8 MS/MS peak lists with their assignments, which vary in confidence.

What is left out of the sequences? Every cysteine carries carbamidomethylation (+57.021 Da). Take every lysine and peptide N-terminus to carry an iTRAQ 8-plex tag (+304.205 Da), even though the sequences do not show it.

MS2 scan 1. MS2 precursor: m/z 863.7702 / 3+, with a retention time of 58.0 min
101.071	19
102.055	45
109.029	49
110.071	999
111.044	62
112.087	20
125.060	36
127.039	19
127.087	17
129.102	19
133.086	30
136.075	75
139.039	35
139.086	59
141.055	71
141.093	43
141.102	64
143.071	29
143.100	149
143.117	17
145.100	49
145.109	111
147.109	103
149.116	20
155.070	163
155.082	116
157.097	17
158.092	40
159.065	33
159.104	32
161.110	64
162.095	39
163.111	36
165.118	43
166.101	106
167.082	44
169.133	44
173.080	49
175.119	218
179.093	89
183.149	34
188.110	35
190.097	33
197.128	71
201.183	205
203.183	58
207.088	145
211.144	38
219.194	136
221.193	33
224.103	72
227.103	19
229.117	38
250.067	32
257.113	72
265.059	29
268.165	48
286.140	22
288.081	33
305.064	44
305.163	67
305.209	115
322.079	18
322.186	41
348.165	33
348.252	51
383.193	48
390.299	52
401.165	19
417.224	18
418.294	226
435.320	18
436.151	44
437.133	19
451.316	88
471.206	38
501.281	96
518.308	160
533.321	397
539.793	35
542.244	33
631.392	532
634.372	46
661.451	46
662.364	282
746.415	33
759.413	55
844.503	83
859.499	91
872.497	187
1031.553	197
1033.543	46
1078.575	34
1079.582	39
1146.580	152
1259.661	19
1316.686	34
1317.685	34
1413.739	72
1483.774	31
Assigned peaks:
ion	m/z
y1	175.119
y2	322.186
y4	518.308
y5	631.392
y6	746.415
y7	859.499
y9	1031.553
y10	1146.580
y11	1259.661
y12	1316.686
y13	1413.739
b1	418.294
b2	533.321
b3	662.364
b4	759.413
b5	872.497
y1-NH3	158.092
y2-NH3	305.163
y4-NH3	501.281
b7-H3PO4	1078.575
b7-H3PO4(2+)	539.793
a1	390.299
a3	634.372
a5	844.503
internal-PG-CO	127.087
internal-PG	155.082
internal-PV-CO	169.133
internal-PL-CO	183.149
internal-PV	197.128
internal-PL	211.144
internal-EP	227.103
internal-LN[Deamidated]	229.117
internal-S[Phospho]P	265.059
internal-PGL	268.165
internal-GLN[Deamidated]	286.140
internal-N[Deamidated]GD	288.081
internal-HS[Phospho]	305.064
internal-S[Phospho]PG	322.079
internal-PGLN[Deamidated]	383.193
internal-LN[Deamidated]GD	401.165
imm(E)	102.055
imm(H)	110.071
imm(R-NH3)	112.087
b7-H3PO4 iso1	1079.582
y12 iso1	1317.685
Candidate: IDEPLHS[Phospho]PGLN[Deamidated]GDLDLPVFR
Estimated confidence: fairly high, 90%
Observed mass: 2588.289 Da

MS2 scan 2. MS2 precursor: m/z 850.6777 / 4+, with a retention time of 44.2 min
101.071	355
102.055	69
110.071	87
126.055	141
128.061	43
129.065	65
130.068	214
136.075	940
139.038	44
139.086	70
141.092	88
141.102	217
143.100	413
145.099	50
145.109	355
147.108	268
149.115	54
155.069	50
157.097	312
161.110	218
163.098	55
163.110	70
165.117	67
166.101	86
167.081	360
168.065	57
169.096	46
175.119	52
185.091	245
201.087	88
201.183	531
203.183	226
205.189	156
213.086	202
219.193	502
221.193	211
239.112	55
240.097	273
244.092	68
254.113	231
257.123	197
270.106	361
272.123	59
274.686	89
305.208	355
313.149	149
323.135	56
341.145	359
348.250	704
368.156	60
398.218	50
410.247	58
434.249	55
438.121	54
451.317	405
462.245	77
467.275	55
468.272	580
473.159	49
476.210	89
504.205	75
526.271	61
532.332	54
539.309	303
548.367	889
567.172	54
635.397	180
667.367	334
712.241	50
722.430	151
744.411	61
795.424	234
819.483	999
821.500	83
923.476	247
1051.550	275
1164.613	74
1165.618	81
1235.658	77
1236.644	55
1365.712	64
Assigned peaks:
ion	m/z
y1	451.317
y2	548.367
y2(2+)	274.686
y3	635.397
y4	722.430
y5	819.483
y5(2+)	410.247
b1	468.272
b2	539.309
b3	667.367
b4	795.424
b5	923.476
b6	1051.550
b7	1164.613
b8	1235.658
internal-DGA	244.092
internal-PSS-H2O	254.113
internal-PDG	270.106
internal-PSS	272.123
internal-NEP-H2O	323.135
internal-NEP	341.145
internal-PDGAY	504.205
imm(Q)	101.071
imm(E)	102.055
imm(Y)	136.075
tag ion	305.208
b7 iso1	1165.618
Candidate: YAQQQQLAEQNNNEPDGAYLPSSPK at M+1
Estimated confidence: low, 40%
Competing matches: YAQQQQLAEQN[Deamidated]NNEPDGAYLPSSPK (very low, 15%); YAQQQQLAEQNNN[Deamidated]EPDGAYLPSSPK (very low, 15%); YAQQQQLAEQNN[Deamidated]NEPDGAYLPSSPK (very low, 15%)
Deamidation and a 13C precursor both add about 1 Da.
Observed mass: 3398.682 Da (M+1 peak)

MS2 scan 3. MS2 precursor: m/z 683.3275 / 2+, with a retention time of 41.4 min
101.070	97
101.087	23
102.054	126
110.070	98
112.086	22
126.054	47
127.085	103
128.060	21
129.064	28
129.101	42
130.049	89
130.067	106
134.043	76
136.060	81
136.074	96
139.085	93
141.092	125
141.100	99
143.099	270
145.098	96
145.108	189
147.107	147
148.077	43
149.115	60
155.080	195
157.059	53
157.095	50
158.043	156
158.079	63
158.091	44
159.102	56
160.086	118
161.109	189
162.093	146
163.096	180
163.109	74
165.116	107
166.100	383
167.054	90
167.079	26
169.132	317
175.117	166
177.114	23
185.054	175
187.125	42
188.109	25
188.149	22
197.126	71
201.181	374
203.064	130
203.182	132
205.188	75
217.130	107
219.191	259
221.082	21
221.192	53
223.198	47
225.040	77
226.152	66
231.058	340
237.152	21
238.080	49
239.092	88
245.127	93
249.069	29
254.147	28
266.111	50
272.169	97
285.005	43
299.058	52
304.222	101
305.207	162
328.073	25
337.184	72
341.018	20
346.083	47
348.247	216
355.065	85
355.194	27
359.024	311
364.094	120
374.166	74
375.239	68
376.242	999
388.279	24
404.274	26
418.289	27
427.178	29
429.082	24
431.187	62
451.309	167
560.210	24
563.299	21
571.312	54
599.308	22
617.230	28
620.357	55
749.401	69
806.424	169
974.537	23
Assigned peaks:
ion	m/z
y1	134.043
y2	249.069
y3	364.094
y5	560.210
y6	617.230
b1	376.242
b3	620.357
b4	749.401
b5	806.424
y2-H2O	231.058
y3-H2O	346.083
a1	348.247
imm(E)	102.054
tag ion	305.207
Candidate: APFEGPVN[Deamidated]DD
Estimated confidence: medium, 65%
Observed mass: 1364.640 Da

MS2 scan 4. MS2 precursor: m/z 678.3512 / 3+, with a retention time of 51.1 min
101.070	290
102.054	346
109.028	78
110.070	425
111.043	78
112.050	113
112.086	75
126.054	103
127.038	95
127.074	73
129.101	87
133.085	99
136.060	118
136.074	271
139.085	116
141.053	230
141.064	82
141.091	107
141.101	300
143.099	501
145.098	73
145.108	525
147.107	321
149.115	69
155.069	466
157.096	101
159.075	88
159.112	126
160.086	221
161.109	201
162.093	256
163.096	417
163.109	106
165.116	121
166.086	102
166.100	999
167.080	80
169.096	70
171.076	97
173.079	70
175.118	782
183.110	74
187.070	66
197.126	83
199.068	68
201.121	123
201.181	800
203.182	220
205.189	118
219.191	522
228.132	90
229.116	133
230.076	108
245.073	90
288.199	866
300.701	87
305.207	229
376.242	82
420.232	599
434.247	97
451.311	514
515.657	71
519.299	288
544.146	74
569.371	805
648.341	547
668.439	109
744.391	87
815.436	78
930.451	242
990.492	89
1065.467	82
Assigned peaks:
ion	m/z
y1	175.118
y2	288.199
y6	744.391
y8	930.451
b1	420.232
b2	519.299
b3	648.341
b6	990.492
imm(Q)	101.070
imm(E)	102.054
imm(R-NH3)	112.086
tag ion	305.207
Candidate: DVEINDLN[Deamidated]AQVNDLR
Estimated confidence: fairly high, 85%
Observed mass: 2032.032 Da

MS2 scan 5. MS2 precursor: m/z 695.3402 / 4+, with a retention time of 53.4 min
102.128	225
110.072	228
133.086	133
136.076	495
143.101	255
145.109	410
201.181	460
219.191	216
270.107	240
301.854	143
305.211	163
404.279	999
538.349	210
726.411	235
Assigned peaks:
ion	m/z
y2	538.349
y4	726.411
b1	404.279
internal-PN[Deamidated]G	270.107
imm(H)	110.072
imm(Y)	136.076
tag ion	305.211
Candidate: VPHFS[Phospho]PAEGTVNPN[Deamidated]GYGMSK
Estimated confidence: very low, 35%
Competing matches: VPHFS[Phospho]PAEGTVNPNGYGMSK at M+1 (very low, 15%); VPHFS[Phospho]PAEGTVN[Deamidated]PNGYGMSK (very low, 5%)
Deamidation and a 13C precursor both add about 1 Da.
Observed mass: 2777.332 Da

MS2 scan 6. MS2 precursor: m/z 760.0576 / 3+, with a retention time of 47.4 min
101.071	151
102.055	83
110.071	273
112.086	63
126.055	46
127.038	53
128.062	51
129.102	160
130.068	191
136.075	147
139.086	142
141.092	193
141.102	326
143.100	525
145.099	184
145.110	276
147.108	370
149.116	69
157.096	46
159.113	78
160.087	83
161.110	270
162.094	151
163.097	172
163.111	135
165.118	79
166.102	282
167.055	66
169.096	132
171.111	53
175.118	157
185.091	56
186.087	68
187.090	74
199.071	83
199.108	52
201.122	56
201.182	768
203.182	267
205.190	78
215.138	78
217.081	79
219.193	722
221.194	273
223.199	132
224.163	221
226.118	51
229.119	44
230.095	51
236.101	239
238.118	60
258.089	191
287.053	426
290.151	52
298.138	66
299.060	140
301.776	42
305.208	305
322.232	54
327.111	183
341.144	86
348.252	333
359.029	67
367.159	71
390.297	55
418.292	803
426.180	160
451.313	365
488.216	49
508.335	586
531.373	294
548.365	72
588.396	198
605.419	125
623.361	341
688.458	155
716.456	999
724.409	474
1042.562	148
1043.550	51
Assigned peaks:
ion	m/z
y1	451.313
y2	508.335
y3	623.361
y4	724.409
b1	418.292
b2	531.373
b3	588.396
b4	716.456
b7-H3PO4	1042.562
a1	390.297
a4	688.458
imm(Q)	101.071
imm(E)	102.055
tag ion	305.208
Candidate: ILGQPCS[Phospho]VESVTN[Deamidated]GK
Estimated confidence: medium, 70%
Observed mass: 2277.151 Da

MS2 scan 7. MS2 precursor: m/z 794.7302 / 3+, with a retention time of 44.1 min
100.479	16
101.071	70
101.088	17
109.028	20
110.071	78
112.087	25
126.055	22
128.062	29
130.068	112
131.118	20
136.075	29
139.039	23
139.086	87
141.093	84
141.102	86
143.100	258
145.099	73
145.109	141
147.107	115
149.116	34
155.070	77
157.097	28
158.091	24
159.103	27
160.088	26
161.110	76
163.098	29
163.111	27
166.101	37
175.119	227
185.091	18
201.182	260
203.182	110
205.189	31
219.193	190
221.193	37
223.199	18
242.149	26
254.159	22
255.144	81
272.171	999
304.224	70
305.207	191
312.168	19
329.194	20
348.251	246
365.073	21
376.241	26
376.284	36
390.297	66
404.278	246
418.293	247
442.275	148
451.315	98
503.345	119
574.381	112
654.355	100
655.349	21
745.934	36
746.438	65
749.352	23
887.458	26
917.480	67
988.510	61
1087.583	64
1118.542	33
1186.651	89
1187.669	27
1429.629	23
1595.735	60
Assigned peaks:
ion	m/z
y1	175.119
y2	272.171
y6	749.352
b1	418.293
y1-NH3	158.091
y2-H2O	254.159
y2-NH3	255.144
a1	390.297
a3	654.355
imm(Q)	101.071
imm(R-NH3)	112.087
Candidate: IPS[Phospho]PSRPSIQANSFQDPR at M+1
Estimated confidence: very low, 20%
Competing matches: IPSPSRPS[Phospho]IQANSFQDPR at M+1 (very low, 15%); IPSPS[Phospho]RPSIQANSFQDPR at M+1 (very low, 5%); IPSPSRPSIQANS[Phospho]FQDPR at M+1 (very low, 5%)
These differ only in where the modification sits.
Observed mass: 2381.169 Da (M+1 peak)

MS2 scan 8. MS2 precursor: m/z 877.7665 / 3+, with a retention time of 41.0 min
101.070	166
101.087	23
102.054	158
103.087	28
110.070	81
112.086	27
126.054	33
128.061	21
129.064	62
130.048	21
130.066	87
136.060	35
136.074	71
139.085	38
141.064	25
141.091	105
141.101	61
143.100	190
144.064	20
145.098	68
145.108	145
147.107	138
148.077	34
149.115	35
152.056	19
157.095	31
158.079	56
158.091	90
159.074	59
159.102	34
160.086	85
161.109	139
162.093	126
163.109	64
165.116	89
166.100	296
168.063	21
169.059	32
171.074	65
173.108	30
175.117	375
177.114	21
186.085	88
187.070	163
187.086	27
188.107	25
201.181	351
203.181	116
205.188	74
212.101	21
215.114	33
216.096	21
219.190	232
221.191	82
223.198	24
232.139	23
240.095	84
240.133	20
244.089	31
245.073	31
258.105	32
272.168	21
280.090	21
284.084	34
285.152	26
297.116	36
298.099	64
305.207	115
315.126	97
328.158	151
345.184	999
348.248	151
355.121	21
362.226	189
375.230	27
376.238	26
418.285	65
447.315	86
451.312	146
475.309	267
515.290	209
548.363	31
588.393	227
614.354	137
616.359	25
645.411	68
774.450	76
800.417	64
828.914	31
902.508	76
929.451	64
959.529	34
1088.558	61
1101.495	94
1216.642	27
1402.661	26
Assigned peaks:
ion	m/z
y1	175.117
y2	232.139
y3	345.184
y5	515.290
y6	614.354
y8	800.417
y9	929.451
y11	1101.495
b1	362.226
b2	475.309
b3	588.393
b4	645.411
b5	774.450
b6	902.508
b7	959.529
b8	1088.558
b9	1216.642
y1-NH3	158.091
y2-NH3	215.114
y3-NH3	328.158
a2	447.315
internal-GEQ-H2O	297.116
internal-GEQ	315.126
imm(Q)	101.070
imm(E)	102.054
imm(R-NH3)	112.086
tag ion	305.207
Candidate: GLIGEQGEQGEQGDEGEVGIP[Oxidation]GR
Estimated confidence: fairly high, 90%
Observed mass: 2630.278 Da

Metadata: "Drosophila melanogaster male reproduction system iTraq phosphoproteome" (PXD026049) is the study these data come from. The sample was sourced from Drosophila melanogaster. The study asks how Wolbachia (wMel) infection changes the phosphoproteome of the male reproductive system of Drosophila melanogaster, in relation to spermatogenesis. Male reproductive systems from Wolbachia-infected flies and uninfected (Wolbachia-free) flies were compared in three biological replicates each using iTRAQ labelling and phosphopeptide enrichment. Experimental condition: material: male reproductive system (testis, accessory gland, ejaculatory duct, ejaculatory bulb); extract: TiO2 phosphopeptide enrichment; mixed conditions: Wolbachia wMel-infected and uninfected males, 3 replicates each. Digest: trypsin. The instrument was Q Exactive HF, and the fragmentation method was HCD.